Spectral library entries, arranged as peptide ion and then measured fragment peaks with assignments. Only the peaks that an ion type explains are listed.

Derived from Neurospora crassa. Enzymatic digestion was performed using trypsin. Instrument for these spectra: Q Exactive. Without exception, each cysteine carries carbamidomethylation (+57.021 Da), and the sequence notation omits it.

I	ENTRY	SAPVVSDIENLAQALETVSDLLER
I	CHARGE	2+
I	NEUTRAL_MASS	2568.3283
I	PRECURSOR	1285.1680
m/z | 相対強度 | 帰属
1800.925 | 104 | y16+
1671.896 | 128 | y15+
1557.851 | 110 | y14+
1444.770 | 553 | y13+
1373.727 | 241 | y12+
1356.714 | 115 | y12-NH3+
1245.671 | 499 | y11+
1174.631 | 375 | y10+
1061.550 | 357 | y9+
932.506 | 487 | y8+
831.459 | 207 | y7+
732.389 | 625 | y6+
656.325 | 86 | b7+
645.360 | 110 | y5+
638.311 | 76 | b7-H2O+
611.343 | 151 | PVVSDI internal
541.297 | 62 | b6+
530.331 | 696 | y4+
523.286 | 54 | b6-H2O+
498.258 | 657 | PVVSD internal
470.260 | 51 | IENL internal
454.267 | 220 | b5+
445.192 | 53 | SDIE internal
436.257 | 231 | b5-H2O+
426.275 | 84 | a5+
417.248 | 212 | y3+
415.219 | 57 | VSDI internal
383.232 | 188 | PVVS internal
355.198 | 485 | b4+
337.188 | 317 | b4-H2O+
327.204 | 224 | a4+
316.152 | 85 | SDI internal
304.162 | 148 | y2+
302.136 | 88 | VSD internal
296.198 | 499 | PVV internal
268.166 | 76 | APV internal
256.130 | 449 | b3+
243.134 | 51 | IE internal
238.119 | 117 | b3-H2O+
201.124 | 52 | TV internal
197.129 | 999 | PV internal
187.108 | 60 | VS internal
175.119 | 379 | y1+
169.134 | 778 | PV-CO internal
END
Chance of being right: 0.99

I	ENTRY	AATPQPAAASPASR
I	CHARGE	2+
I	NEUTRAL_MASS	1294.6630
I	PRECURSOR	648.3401
m/z | 相対強度 | 帰属
1052.553 | 107 | y11+
955.505 | 42 | y10+
938.471 | 47 | y10-NH3+
827.438 | 999 | y9+
810.409 | 32 | y9-NH3+
730.388 | 60 | y8+
659.350 | 104 | y7+
588.314 | 62 | y6+
518.267 | 35 | y11-NH3++
517.275 | 55 | y5+
469.247 | 65 | b5+
451.232 | 36 | b5-H2O+
430.242 | 56 | y4+
414.224 | 78 | y9++
413.214 | 34 | y4-NH3+
398.203 | 25 | ATPQ internal
327.167 | 23 | TPQ internal
311.173 | 23 | PAAA internal
309.156 | 51 | TPQ-H2O internal
297.156 | 27 | QPA internal
244.130 | 40 | b3+
240.135 | 36 | PAA internal
226.119 | 356 | b3-H2O+
199.109 | 40 | TP internal
181.098 | 37 | TP-H2O internal
175.120 | 102 | y1+
173.093 | 11 | AT internal
171.114 | 11 | TP-CO internal
169.098 | 29 | PA internal
143.082 | 51 | b2+
141.103 | 13 | PA-CO internal
115.087 | 145 | a2+
112.088 | 12 | imm R-NH3
101.072 | 38 | imm Q
END
Chance of being right: 0.99

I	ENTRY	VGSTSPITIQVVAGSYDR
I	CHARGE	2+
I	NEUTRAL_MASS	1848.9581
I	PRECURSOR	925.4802
m/z | 相対強度 | 帰属
1505.791 | 84 | y14+
1418.766 | 999 | y13+
1208.630 | 783 | y11+
1107.585 | 583 | y10+
994.501 | 898 | y9+
866.440 | 581 | y8+
767.370 | 669 | y7+
668.302 | 713 | y6+
597.263 | 528 | y5+
414.199 | 194 | b5-H2O+
379.161 | 162 | AGSY internal
312.193 | 373 | PIT internal
294.181 | 239 | PIT-H2O internal
244.130 | 186 | b3+
226.119 | 198 | b3-H2O+
216.098 | 217 | AGS internal
215.139 | 141 | IT internal
211.145 | 331 | PI internal
197.129 | 78 | IT-H2O internal
187.145 | 87 | IT-CO internal
185.093 | 87 | SP internal
183.149 | 449 | PI-CO internal
175.120 | 819 | y1+
171.114 | 88 | VA internal
157.098 | 260 | b2+
136.076 | 278 | imm Y
129.103 | 347 | a2+
112.087 | 81 | imm R-NH3
END
Chance of being right: 0.90

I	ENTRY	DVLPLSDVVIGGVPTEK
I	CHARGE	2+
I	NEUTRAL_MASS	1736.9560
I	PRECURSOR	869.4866
m/z | 相対強度 | 帰属
1410.790 | 72 | y14+
1200.653 | 169 | y12+
1113.627 | 71 | y11+
998.593 | 65 | y10+
899.520 | 201 | y9+
839.458 | 44 | b8+
800.453 | 265 | y8+
687.368 | 364 | y7+
630.346 | 88 | y6+
611.343 | 200 | PLSDVV internal
573.322 | 37 | y5+
512.273 | 237 | PLSDV internal
474.258 | 999 | y4+
456.246 | 226 | y4-H2O+
425.240 | 43 | b4+
413.204 | 429 | PLSD internal
401.206 | 71 | SDVV internal
377.207 | 50 | y3+
328.188 | 54 | b3+
328.151 | 79 | PTE internal
327.204 | 35 | VIGG internal
310.176 | 37 | b3-H2O+
310.141 | 68 | PTE-H2O internal
298.177 | 184 | PLS internal
280.166 | 50 | PLS-H2O internal
276.157 | 79 | y2+
258.146 | 73 | y2-H2O+
215.103 | 526 | b2+
211.145 | 312 | LP internal
199.108 | 45 | PT internal
187.108 | 528 | a2+
183.150 | 437 | LP-CO internal
181.098 | 54 | PT-H2O internal
147.113 | 84 | y1+
129.103 | 64 | y1-H2O+
END
Chance of being right: 0.99

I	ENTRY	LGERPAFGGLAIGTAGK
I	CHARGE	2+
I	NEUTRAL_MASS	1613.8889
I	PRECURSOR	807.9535
m/z | 相対強度 | 帰属
1468.779 | 110 | b16+
1411.757 | 122 | b15+
1383.775 | 261 | a15+
1340.716 | 140 | b14+
1323.689 | 47 | b14-NH3+
1322.710 | 44 | b14-H2O+
1312.741 | 162 | a14+
1239.680 | 159 | b13+
1182.670 | 281 | b12+
1159.639 | 136 | y13+
1154.674 | 542 | a12+
1069.582 | 949 | b11+
1041.587 | 420 | a11+
998.540 | 298 | b10+
970.552 | 183 | a10+
885.461 | 345 | b9+
844.489 | 50 | y10+
828.435 | 51 | b8+
798.944 | 191 | parent-H2O++
771.410 | 43 | b7+
617.360 | 122 | y7+
546.324 | 225 | y6+
535.295 | 282 | b11++
499.776 | 235 | b10++
456.258 | 256 | b4+
443.232 | 178 | b9++
433.242 | 682 | y5+
428.264 | 48 | a4+
415.232 | 219 | y5-H2O+
376.221 | 246 | y4+
299.172 | 105 | GGLA internal
275.172 | 684 | y3+
228.134 | 53 | GGL internal
204.135 | 999 | y2+
187.108 | 99 | y2-NH3+
186.124 | 392 | y2-H2O+
185.129 | 53 | LA internal
171.114 | 162 | b2+
169.098 | 112 | PA internal
147.113 | 391 | y1+
130.087 | 271 | y1-NH3+
129.103 | 628 | y1-H2O+
120.081 | 219 | imm F
102.056 | 46 | imm E
END
Chance of being right: 0.99

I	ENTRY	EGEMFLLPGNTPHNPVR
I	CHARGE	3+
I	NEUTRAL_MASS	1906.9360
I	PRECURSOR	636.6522
m/z | 相対強度 | 帰属
1088.560 | 520 | y10+
991.507 | 187 | y9+
820.439 | 128 | y7+
719.397 | 999 | y6+
544.785 | 715 | y10++
536.272 | 139 | y10-NH3++
535.780 | 157 | y10-H2O++
485.287 | 193 | y4+
429.145 | 244 | b4-H2O+
392.200 | 149 | MFL internal
371.242 | 293 | y3+
316.113 | 283 | b3+
298.103 | 352 | b3-H2O+
269.125 | 229 | PGN internal
187.072 | 220 | b2+
175.120 | 379 | y1+
169.061 | 188 | b2-H2O+
120.081 | 713 | imm F
110.072 | 410 | imm H
104.054 | 131 | imm M
102.056 | 229 | a1+
END
Chance of being right: 0.99